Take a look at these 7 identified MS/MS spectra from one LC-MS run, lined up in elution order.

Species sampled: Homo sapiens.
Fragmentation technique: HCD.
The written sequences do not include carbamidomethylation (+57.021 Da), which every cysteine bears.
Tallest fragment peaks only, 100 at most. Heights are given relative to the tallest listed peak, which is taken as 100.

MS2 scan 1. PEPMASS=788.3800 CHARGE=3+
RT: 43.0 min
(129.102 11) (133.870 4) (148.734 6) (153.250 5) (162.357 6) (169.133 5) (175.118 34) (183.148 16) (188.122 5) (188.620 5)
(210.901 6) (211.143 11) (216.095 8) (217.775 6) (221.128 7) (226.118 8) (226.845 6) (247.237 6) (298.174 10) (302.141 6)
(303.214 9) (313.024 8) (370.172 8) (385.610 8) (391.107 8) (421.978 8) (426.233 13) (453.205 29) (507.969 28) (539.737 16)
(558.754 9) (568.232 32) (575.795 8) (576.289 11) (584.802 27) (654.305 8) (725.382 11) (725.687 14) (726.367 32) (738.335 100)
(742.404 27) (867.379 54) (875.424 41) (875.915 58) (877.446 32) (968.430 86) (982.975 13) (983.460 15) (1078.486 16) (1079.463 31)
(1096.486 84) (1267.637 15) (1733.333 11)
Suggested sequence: KSTPLSQPSANGVQTEGLDYDR
ID confidence: 0.90
Calculated mass: 2362.1401 Da
Explained intensity: 63%
Peak identities: y1 at 175.118 | y3 at 453.205 | y4 at 568.232 | y6 at 738.335 | y7 at 867.379 | y8 at 968.430 | y9 at 1096.486 | b7 at 742.404 | b12²⁺ at 584.802 | b13 at 1267.637 | y9-H2O at 1078.486 | y9-NH3 at 1079.463 | y9-H2O²⁺ at 539.737 | b7-NH3 at 725.382 | b12-H2O²⁺ at 575.795 | b12-NH3²⁺ at 576.289 | internal PL-CO at 183.148 | internal PL at 211.143 | internal SQ at 216.095 | internal QP at 226.118 | internal PLS at 298.174 | internal PSAN at 370.172 | internal PLSQ at 426.233

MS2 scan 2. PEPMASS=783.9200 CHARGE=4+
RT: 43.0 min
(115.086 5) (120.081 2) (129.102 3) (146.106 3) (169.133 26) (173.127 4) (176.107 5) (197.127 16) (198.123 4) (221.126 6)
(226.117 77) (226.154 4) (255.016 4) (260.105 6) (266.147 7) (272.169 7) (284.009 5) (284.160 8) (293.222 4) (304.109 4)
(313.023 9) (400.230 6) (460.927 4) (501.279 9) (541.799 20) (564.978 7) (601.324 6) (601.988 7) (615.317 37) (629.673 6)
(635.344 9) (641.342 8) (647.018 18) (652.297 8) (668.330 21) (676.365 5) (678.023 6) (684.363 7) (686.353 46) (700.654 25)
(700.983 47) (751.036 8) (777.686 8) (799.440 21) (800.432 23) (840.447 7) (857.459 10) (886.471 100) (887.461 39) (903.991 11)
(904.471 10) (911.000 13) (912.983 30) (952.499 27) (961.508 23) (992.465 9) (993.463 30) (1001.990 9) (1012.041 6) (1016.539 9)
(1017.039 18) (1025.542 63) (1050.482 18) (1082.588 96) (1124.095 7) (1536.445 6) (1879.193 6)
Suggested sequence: PQPQPKPQVQLHVQSQTQPVSLANTQPR picked at isotope +1
ID confidence: 0.90
Calculated mass: 3130.6636 Da
Explained intensity: 59%
Peak identities: y2 at 272.169 | y3 at 400.230 | y4 at 501.279 | y5 at 615.317 | y6 at 686.353 | y7 at 799.440 | y8 at 886.471 | y10 at 1082.588 | y10²⁺ at 541.799 | b2 at 226.117 | b6 at 676.365 | b15³⁺ at 564.978 | b16²⁺ at 911.000 | b17²⁺ at 961.508 | b17³⁺ at 641.342 | b18²⁺ at 1025.542 | b17-H2O²⁺ at 952.499 | b18-H2O²⁺ at 1016.539 | b18-NH3²⁺ at 1017.039 | a2 at 198.123 | internal PV-CO at 169.133 | internal PV at 197.127 | internal PK at 226.154 | internal PVS-H2O at 266.147 | internal PVS at 284.160

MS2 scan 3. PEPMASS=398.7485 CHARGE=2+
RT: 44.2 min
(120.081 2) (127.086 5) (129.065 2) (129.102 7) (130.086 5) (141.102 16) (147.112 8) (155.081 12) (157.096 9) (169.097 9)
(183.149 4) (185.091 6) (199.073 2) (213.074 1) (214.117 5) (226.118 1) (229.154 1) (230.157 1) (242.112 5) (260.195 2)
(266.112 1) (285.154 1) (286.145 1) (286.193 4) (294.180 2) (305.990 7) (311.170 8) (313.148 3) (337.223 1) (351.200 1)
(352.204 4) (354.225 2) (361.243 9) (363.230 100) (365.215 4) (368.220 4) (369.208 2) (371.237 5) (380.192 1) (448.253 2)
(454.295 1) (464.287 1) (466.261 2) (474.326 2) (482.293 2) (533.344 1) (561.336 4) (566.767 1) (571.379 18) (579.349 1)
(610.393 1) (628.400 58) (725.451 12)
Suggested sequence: APGPLTLK
ID confidence: 0.99
Calculated mass: 795.4854 Da
Explained intensity: 76%
Peak identities: y1 at 147.112 | y2 at 260.195 | y3 at 361.243 | y4 at 474.326 | y5 at 571.379 | y5²⁺ at 286.193 | y6 at 628.400 | y7 at 725.451 | y7²⁺ at 363.230 | b2 at 169.097 | b3 at 226.118 | y1-H2O at 129.102 | y1-NH3 at 130.086 | y4-NH3²⁺ at 229.154 | y6-H2O at 610.393 | y7-H2O²⁺ at 354.225 | a2 at 141.102 | internal PG-CO at 127.086 | internal PG at 155.081 | internal PGPL at 365.215 | internal GPLT at 369.208 | internal PGPLT at 466.261 | internal PGPLTL at 579.349

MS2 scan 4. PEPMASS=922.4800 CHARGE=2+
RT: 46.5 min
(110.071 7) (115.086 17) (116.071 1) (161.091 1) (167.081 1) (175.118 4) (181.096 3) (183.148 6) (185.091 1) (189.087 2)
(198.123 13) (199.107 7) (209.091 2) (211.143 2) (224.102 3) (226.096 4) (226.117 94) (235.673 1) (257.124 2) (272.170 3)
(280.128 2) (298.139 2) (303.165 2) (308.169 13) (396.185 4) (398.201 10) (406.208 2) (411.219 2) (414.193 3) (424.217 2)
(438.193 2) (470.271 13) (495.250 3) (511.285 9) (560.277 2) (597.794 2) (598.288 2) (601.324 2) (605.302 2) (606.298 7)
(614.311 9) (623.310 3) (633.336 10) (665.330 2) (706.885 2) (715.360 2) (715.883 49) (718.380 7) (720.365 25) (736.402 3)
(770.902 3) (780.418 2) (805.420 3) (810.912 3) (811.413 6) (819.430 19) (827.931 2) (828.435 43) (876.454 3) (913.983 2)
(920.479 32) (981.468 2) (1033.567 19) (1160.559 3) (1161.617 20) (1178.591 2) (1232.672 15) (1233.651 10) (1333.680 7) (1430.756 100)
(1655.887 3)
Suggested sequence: STPQPTAQITVSYPTPR
ID confidence: 0.99
Calculated mass: 1842.9476 Da
Explained intensity: 77%
Peak identities: y1 at 175.118 | y2 at 272.170 | y4 at 470.271 | y5 at 633.336 | y6 at 720.365 | y7 at 819.430 | y8 at 920.479 | y9 at 1033.567 | y10 at 1161.617 | y11 at 1232.672 | y13 at 1430.756 | y13²⁺ at 715.883 | y15 at 1655.887 | y15²⁺ at 828.435 | b2 at 189.087 | b4 at 414.193 | y13-H2O²⁺ at 706.885 | y14-H2O²⁺ at 770.902 | b4-H2O at 396.185 | b7-H2O at 665.330 | a2 at 161.091 | internal TP-H2O at 181.096 | internal PQ-CO at 198.123 | internal TP at 199.107 | internal PQ at 226.117 | internal QPTA at 398.201 | internal TPQP at 424.217 | internal PQPTA at 495.250 | internal PTAQI at 511.285 | internal PQPTAQ at 623.310

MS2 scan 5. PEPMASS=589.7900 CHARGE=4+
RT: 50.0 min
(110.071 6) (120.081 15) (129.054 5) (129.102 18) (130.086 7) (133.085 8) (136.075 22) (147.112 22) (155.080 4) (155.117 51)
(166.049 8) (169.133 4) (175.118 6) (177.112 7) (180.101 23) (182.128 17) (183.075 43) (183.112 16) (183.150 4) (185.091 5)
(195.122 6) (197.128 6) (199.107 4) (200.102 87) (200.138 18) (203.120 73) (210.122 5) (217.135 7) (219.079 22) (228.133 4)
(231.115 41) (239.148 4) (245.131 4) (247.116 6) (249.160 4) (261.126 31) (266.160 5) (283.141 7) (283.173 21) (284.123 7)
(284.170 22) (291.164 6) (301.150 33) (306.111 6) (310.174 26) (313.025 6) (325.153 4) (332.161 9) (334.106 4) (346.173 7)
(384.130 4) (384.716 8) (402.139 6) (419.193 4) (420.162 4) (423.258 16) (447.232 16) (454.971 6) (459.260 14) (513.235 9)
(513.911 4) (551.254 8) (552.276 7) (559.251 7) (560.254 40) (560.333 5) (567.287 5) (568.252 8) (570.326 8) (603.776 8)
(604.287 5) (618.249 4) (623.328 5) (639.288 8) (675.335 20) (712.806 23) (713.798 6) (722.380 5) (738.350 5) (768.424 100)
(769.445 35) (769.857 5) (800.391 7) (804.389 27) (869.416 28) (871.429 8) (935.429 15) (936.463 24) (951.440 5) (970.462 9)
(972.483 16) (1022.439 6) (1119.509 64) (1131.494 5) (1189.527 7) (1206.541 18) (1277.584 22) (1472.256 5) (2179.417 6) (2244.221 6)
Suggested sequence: [+42.0106]-LYSAKVMLMASPSMEDLYHK
ID confidence: 0.90
Calculated mass: 2355.1313 Da
Explained intensity: 28%
Peak identities: y1 at 147.112 | y2 at 284.170 | y3 at 447.232 | y5 at 675.335 | y6 at 804.389 | y7 at 935.429 | y8 at 1022.439 | y9 at 1119.509 | y9²⁺ at 560.254 | y10 at 1206.541 | y10²⁺ at 603.776 | y11 at 1277.584 | y11²⁺ at 639.288 | y1-H2O at 129.102 | y1-NH3 at 130.086 | y2-H2O at 266.160 | y9-H2O²⁺ at 551.254 | y10-NH3 at 1189.527 | b2-H2O at 301.150 | b10-NH3²⁺ at 567.287 | a2 at 291.164 | imm(H) at 110.071 | imm(Y) at 136.075

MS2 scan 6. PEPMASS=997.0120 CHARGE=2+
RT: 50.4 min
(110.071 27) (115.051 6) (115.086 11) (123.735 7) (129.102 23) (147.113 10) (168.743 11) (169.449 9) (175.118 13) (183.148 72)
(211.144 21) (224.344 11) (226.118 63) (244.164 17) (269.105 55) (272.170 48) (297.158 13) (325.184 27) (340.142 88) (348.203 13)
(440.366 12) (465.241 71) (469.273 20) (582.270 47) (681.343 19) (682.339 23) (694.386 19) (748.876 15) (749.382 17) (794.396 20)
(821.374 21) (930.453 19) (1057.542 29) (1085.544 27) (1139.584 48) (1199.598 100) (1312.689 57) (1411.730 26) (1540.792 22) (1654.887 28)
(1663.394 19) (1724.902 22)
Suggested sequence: MHALEVLNSQETGPTLPR
ID confidence: 0.99
Calculated mass: 1992.0099 Da
Explained intensity: 54%
Peak identities: y1 at 175.118 | y2 at 272.170 | y10 at 1085.544 | y11 at 1199.598 | y12 at 1312.689 | y13 at 1411.730 | y14 at 1540.792 | y16 at 1724.902 | b2 at 269.105 | b3 at 340.142 | b5 at 582.270 | b6 at 681.343 | y4-NH3 at 469.273 | internal LP-CO at 183.148 | internal LP at 211.144 | imm(H) at 110.071

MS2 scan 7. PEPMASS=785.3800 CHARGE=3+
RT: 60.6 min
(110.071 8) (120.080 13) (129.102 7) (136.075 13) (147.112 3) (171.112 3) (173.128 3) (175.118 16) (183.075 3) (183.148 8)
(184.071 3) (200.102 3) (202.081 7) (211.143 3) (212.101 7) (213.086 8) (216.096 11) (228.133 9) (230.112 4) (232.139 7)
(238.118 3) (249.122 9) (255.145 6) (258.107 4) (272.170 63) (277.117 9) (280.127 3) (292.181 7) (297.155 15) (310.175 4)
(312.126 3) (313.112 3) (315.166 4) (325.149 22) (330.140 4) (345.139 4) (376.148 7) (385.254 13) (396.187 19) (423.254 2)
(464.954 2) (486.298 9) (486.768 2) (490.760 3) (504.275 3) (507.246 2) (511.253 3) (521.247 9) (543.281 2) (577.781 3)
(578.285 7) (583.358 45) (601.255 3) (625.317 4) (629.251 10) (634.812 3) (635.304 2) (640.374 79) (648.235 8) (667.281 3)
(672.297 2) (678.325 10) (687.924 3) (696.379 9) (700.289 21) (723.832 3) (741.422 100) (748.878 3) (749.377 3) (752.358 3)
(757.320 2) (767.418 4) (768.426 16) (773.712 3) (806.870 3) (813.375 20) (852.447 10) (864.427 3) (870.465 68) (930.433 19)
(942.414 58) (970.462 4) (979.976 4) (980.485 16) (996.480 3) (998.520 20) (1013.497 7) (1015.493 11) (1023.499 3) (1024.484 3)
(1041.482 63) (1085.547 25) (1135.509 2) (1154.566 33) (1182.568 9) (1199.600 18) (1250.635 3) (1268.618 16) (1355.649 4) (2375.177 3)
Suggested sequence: ASAMMHALEVLNSQETGPTLPR picked at isotope +1
ID confidence: 0.90
Calculated mass: 2352.1566 Da
Explained intensity: 74%
Peak identities: y1 at 175.118 | y2 at 272.170 | y3 at 385.254 | y4 at 486.298 | y5 at 583.358 | y5²⁺ at 292.181 | y6 at 640.374 | y7 at 741.422 | y8 at 870.465 | y9 at 998.520 | y10 at 1085.547 | y10²⁺ at 543.281 | y11 at 1199.600 | b3 at 230.112 | b6 at 629.251 | b7 at 700.289 | b8 at 813.375 | b9 at 942.414 | b10 at 1041.482 | b10²⁺ at 521.247 | b11 at 1154.566 | b11²⁺ at 577.781 | b12 at 1268.618 | b12²⁺ at 634.812 | b13 at 1355.649 | b13²⁺ at 678.325 | b15²⁺ at 806.870 | y2-NH3 at 255.145 | y8-H2O at 852.447 | y9-H2O²⁺ at 490.760 | y11-NH3 at 1182.568 | b3-H2O at 212.101 | a6 at 601.255 | a7 at 672.297 | internal LP-CO at 183.148 | internal NS-H2O at 184.071 | internal NS at 202.081 | internal LP at 211.143 | internal SQ at 216.096 | internal LN at 228.133 | internal QE at 258.107 | internal LNS-H2O at 297.155 | internal NSQ-H2O at 312.126 | internal LNS at 315.166 | internal NSQ at 330.140 | internal SQE at 345.139 | imm(H) at 110.071 | b11²⁺ iso1 at 578.285